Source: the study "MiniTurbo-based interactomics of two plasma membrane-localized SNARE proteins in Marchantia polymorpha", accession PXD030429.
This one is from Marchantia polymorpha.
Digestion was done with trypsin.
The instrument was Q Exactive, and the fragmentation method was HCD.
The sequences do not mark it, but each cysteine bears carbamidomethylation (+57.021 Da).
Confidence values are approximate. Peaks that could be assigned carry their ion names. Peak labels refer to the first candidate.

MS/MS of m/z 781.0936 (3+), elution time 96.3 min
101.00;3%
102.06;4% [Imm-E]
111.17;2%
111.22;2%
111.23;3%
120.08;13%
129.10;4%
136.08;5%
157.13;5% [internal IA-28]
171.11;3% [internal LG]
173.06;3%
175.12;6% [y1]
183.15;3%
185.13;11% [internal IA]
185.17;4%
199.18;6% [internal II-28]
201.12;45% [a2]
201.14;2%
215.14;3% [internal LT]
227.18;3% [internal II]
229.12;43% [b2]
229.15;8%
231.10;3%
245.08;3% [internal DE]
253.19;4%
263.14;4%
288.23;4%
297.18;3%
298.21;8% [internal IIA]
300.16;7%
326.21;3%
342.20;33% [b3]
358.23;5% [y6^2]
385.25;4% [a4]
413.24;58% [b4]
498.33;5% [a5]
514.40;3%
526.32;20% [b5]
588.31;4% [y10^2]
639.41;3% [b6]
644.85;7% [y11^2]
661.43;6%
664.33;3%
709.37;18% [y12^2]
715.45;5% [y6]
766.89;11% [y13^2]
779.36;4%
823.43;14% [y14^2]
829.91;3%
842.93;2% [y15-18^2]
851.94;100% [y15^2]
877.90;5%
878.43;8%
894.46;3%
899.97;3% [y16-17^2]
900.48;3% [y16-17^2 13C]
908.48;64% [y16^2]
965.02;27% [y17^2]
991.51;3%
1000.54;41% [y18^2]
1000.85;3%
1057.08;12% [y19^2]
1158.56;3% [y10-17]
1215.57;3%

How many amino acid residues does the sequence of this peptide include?
It contains 21 residues.

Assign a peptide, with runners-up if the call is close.
1) DIIAILGLDELSEEDRLTVAR - 0.99

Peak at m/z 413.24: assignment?
At m/z 413.24 the ion is b4, which denotes the first 4 residues (DIIA), charge 1+.